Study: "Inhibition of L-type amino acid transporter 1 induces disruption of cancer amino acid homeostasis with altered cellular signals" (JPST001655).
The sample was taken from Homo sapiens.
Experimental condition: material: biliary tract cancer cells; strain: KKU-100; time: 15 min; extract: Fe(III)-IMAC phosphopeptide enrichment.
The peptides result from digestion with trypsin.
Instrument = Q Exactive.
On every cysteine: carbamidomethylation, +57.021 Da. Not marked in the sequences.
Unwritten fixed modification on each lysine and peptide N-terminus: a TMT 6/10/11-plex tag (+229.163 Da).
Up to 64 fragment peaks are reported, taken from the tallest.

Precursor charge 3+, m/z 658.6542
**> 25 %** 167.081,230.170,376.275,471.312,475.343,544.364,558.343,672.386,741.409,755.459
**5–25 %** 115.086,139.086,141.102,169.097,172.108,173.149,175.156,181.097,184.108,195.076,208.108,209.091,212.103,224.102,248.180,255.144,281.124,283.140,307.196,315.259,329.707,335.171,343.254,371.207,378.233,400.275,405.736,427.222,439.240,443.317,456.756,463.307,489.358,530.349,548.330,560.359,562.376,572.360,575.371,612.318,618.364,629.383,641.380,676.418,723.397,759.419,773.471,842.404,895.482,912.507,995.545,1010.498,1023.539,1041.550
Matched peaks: 376.275 [y1], 475.343 [y2], 427.222 [y5 2+], 343.254 [b1], 400.275 [b2], 471.312 [b3], 558.343 [b4], 672.386 [b5], 544.364 [y3-H3PO4], 329.707 [y4-H3PO4 2+], 755.459 [y5-H3PO4], 378.233 [y5-H3PO4 2+], 741.409 [b6-H3PO4], 895.482 [b8-H3PO4], 1023.539 [b9-H3PO4], 315.259 [a1], 443.317 [a3], 530.349 [a4], 184.108 [PN-CO internal], 212.103 [PN internal], 283.140 [PGQ internal], 230.170 [whole tag]
Best match: LGASNS(+79.97)PGQPNS(+79.97)VK, 99%
Modified residues: phosphorylation on S6 and phosphorylation on S12
Calculated mass: 1972.9426 Da
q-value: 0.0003
Protein: RNA-binding protein 25 (RBM25, P49756)
Protein positions: 672-685
Residues whose order the peaks leave open: S6-Q9, P10-S12